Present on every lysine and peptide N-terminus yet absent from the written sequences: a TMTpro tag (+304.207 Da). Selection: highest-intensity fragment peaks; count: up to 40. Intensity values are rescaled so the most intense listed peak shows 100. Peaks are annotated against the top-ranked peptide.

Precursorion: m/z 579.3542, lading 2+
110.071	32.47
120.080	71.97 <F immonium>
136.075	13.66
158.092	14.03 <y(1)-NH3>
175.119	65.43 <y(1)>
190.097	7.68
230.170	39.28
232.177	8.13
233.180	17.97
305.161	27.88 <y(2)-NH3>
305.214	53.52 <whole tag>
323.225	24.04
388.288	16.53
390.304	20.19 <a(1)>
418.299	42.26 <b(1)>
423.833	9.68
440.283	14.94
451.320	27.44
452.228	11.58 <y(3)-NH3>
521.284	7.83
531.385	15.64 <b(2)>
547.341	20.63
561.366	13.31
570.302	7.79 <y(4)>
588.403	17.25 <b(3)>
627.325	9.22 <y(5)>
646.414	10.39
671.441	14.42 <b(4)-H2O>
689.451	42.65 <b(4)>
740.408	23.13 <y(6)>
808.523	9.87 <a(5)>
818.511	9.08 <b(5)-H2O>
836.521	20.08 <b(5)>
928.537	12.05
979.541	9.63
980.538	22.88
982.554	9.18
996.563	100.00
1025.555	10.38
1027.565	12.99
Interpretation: LLGTFFR - 99%
PTMs: only the fixed ones | Bond coverage: 6 of 6 | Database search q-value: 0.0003 | Protein match: Dedicator of cytokinesis protein 11 (Dock11, A2AF47) | Observed mass: 1156.694 Da | Residues the ladder does not order: none

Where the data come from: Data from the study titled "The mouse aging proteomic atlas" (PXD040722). This one is from Mus musculus. Recorded for this sample: strain: C57BL/6J; genotype: wild type; mixed in run: ages 6, 15, 24 and 30 months. The proteins were cleaved with trypsin. The spectra were recorded on Orbitrap Fusion Lumos.